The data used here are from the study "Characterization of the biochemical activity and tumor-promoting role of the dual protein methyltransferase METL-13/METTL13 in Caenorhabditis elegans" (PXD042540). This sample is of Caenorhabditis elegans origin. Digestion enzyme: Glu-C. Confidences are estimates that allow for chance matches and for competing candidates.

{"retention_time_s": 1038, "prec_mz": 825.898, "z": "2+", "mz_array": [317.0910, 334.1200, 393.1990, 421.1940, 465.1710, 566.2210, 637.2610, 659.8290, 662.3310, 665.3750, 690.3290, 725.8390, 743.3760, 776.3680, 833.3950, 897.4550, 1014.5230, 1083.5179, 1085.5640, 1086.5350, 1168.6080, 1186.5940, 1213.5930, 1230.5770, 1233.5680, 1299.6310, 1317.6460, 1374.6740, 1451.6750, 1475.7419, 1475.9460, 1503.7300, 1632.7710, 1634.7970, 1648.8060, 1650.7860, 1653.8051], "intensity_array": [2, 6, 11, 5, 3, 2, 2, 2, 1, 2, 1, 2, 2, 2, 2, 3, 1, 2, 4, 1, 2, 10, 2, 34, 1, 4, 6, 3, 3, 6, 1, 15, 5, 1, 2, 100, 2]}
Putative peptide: VTGYPGDKPVATMWE, 99%
PTMs: none | Formula: C75H111N17O23S | Intensity explained: 77% | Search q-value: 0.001 | Species: Staphylococcus aureus | Precursor neutral mass: 1649.781 Da | Termini: one end was not made by the enzyme | Order taken from the database: G3-Y4, P5-K8, P9-V10
Ions assigned: 465.1710 [y3] | 566.2210 [y4] | 637.2610 [y5] | 725.8390 [y13^2] | 743.3760 [b14-H2O^2] | 776.3680 [y14^2] | 833.3950 [y7] | 897.4550 [b9-H2O] | 1014.5230 [b10] | 1085.5640 [b11] | 1168.6080 [b12-H2O] | 1186.5940 [b12] | 1230.5770 [y11] | 1299.6310 [b13-H2O] | 1317.6460 [b13] | 1503.7300 [b14] | 1650.7860 [parent]